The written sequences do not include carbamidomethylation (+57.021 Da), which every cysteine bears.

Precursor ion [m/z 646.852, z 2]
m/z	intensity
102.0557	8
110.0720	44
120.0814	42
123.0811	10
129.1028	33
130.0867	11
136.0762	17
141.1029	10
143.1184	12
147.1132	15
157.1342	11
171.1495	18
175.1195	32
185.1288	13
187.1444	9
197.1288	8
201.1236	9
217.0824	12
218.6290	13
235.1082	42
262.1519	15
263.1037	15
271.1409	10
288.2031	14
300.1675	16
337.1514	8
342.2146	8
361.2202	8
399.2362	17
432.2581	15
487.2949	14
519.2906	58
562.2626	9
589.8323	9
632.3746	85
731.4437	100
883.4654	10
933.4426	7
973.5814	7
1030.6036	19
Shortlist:
1. DFGK[GG]VISAVSR | 0.99
Mods: a diglycine remnant of ubiquitin on K4; Formula: C56H93N17O18; Theoretical neutral mass: 1291.6884 Da; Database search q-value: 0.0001; From protein: Guanine nucleotide exchange factor VAV2 (VAV2, P52735); Order not shown by the fragments: D1-F2
What each peak is:
  731.4437 y7
  632.3746 y6
  519.2906 y5
  120.0814 Imm-F
  235.1082 a2
  175.1195 y1
  1030.6036 y9
  399.2362 GK[GG]V internal
  300.1675 GK[GG] internal
  262.1519 y2
  432.2581 y4
  263.1037 b2
  487.2949 y8^2+
  562.2626 b4
  201.1236 IS internal
  361.2202 y3
  342.2146 K[GG]V internal
  973.5814 y8

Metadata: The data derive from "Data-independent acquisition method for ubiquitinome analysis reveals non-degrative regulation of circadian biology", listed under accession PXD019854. This sample is of Homo sapiens origin. The sample: strain: U2OS; material: cells; treatment: MG132 (proteasome inhibitor); dose: 10 µM; time: 4 h; medium: DMEM with 10% fetal bovine serum; extract: diGly (K-ε-GG) antibody enrichment; fraction: pool P1. Digestion was done with trypsin. Run on Q Exactive, fragmented with HCD.